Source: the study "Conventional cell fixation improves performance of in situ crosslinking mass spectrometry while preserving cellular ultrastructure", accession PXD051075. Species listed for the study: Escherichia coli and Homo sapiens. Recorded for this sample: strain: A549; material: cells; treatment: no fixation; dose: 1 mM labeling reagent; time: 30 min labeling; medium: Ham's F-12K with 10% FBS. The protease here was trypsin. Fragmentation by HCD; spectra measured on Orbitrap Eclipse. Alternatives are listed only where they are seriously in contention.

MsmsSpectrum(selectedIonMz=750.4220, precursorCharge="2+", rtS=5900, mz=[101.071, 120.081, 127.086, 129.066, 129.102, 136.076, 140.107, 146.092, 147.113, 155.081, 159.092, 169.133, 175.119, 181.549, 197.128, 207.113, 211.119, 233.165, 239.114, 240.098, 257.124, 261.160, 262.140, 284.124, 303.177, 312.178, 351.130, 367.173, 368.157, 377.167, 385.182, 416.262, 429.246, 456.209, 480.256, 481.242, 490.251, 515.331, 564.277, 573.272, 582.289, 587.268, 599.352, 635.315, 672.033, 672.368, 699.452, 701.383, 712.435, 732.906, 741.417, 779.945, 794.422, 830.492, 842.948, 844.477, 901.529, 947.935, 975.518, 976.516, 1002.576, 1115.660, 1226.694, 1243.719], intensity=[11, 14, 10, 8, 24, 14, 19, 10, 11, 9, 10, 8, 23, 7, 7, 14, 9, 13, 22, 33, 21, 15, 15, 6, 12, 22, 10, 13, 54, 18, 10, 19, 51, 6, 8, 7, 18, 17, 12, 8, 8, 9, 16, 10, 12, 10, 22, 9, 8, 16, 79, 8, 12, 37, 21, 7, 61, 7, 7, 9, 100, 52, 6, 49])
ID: QQQLTAMK(prop)VIQR, 45%; or QQQLTAMK(prop)VLQR, 45%
Leucine and isoleucine cannot be told apart here.
Neutral mass: 1498.829 Da
Labelled peaks, assuming the first:
mz,ion
101.07,a1+
175.12,y1+
239.11,b2-H2O+
240.10,b2-NH3+
257.12,b2+
303.18,y2+
367.17,b3-H2O+
368.16,b3-NH3+
385.18,b3+
416.26,y3+
480.26,b4-H2O+
481.24,b4-NH3+
515.33,y4+
582.29,b5-NH3+
699.45,y5+
741.42,parent-H2O++
830.49,y6+
901.53,y7+
1002.58,y8+
1115.66,y9+
1226.69,y10-NH3+
1243.72,y10+